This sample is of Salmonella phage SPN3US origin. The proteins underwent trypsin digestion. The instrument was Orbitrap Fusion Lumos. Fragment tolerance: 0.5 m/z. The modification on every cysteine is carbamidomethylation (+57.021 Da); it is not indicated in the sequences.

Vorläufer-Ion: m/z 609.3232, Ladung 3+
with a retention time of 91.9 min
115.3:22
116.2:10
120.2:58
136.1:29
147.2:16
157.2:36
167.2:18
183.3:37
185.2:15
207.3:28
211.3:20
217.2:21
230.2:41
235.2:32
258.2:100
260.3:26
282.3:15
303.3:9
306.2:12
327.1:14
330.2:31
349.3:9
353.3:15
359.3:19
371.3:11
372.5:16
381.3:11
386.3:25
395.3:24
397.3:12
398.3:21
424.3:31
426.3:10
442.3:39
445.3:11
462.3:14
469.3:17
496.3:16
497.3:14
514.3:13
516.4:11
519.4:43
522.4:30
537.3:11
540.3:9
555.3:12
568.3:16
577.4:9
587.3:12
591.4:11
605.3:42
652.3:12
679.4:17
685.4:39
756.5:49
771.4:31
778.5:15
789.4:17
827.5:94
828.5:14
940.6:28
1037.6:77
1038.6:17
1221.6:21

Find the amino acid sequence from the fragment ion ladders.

The precursor at m/z 609.3232, charge 3+, has a neutral mass of 1824.948 Da.

Series: y; read from: C-terminus; start: water plus a proton (19.018):
y1 147.2: +128.2 = K/Q
y2 260.3: +113.1 = L/I
y3 359.3: +99.0 = V
y4 522.4: +163.1 = Y
y5 685.4: +163.0 = Y
y6 756.5: +71.1 = A
y7 827.5: +71.0 = A
y8 940.6: +113.1 = L/I
y9 1037.6: +97.0 = P
y11 1221.6: +184.0 = a gap that fits A + L/I, or P + S (order open)
From the final y ion to the whole peptide (MH+): 604.4 = a stretch that the mass alone does not identify

b series from the N-terminal end, starting value H+ (1.007):
b2 235.2: +234.2 = a gap that fits A + Y, or F + S, or H + P, or M(+15.99) + S (order open)
b4 445.3: +210.1 = a gap that fits L/I + P (order open)
b5 605.3: +160.0 = C(+57.02)
b7 789.4: +184.1 = a gap that fits A + L/I, or P + S (order open)

Sequence with mass gaps: [234.2 Da][210.1 Da]C[184.1 Da]PLAAYYVL(K/Q). L = Leu or Ile.

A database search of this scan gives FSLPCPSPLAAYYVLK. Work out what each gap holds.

234.2 = FS (calculated 234.100)
210.1 = LP (calculated 210.137)
184.1 = PS (calculated 184.085)
Whole peptide: calculated 1824.948 Da, measured 1824.948.

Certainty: very strong, 99%
Peak assignments: imm(F) at 120.2, imm(Y) at 136.1, y1 at 147.2, b2 at 235.2, y2 at 260.3, b5(2+) at 303.3, b3-18 at 330.2, y3 at 359.3, b4 at 445.3, y9(2+) at 519.4, y4 at 522.4, b5-18 at 587.3, b5 at 605.3, y5 at 685.4, y6 at 756.5, b7-18 at 771.4, b7 at 789.4, y7 at 827.5, y7 M+1 at 828.5, y8 at 940.6, y9 at 1037.6, y9 M+1 at 1038.6, y11 at 1221.6